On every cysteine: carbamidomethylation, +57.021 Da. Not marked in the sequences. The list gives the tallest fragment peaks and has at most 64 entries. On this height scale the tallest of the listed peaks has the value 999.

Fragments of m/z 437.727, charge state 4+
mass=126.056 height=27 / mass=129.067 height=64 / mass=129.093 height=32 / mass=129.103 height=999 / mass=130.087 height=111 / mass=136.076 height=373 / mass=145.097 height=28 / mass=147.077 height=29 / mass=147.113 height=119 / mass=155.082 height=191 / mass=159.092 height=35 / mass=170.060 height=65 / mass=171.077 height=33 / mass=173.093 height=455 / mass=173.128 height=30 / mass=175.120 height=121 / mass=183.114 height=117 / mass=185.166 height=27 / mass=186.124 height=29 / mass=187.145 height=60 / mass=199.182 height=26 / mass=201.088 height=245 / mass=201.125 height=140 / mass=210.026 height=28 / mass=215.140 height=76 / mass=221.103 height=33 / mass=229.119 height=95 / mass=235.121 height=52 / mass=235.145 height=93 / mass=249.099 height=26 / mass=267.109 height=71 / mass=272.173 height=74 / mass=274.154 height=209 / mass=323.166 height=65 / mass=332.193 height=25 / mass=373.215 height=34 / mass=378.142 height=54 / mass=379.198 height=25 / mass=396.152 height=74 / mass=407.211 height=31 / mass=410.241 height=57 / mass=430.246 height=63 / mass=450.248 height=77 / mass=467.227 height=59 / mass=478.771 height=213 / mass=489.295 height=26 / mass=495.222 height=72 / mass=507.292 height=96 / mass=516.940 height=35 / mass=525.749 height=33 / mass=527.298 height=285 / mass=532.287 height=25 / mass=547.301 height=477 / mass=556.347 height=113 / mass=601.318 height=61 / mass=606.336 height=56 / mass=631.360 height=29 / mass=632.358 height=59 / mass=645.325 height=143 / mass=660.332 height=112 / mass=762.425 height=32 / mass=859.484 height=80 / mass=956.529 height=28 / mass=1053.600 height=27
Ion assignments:
  173.093 a2
  175.120 y1
  201.088 b2
  274.154 y4++
  378.142 int. EEH-H2O
  379.198 int. PPPS
  396.152 int. EEH
  410.241 int. PPSK
  430.246 y7++
  450.248 y3
  478.771 y8++
  495.222 int. VEEH
  507.292 int. PPPSK
  527.298 y9++
  547.301 y4
  762.425 y6
  859.484 y7
  956.529 y8
Top hit: AEVEEHPPPSKPFQR (confidence 99%)
Modified residues: none | Elemental formula: C78H118N22O24 | Theoretical neutral mass: 1746.8689 Da | Backbone bonds with an ion: 8 of 14 | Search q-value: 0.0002 | Species: Nematostella vectensis | Observed mass: 1746.879 Da | Order not fixed by the main ion series: A1-E2, V3-H6, S10-K11, F13-Q14

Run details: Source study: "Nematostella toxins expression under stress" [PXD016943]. The sample derives from Nematostella vectensis. Sample details: material: whole polyps (3 females pooled); strain: North Carolina population; treatment: control (20 °C, normal conditions). The protease here was trypsin. The instrument was Q Exactive, and the fragmentation method was HCD.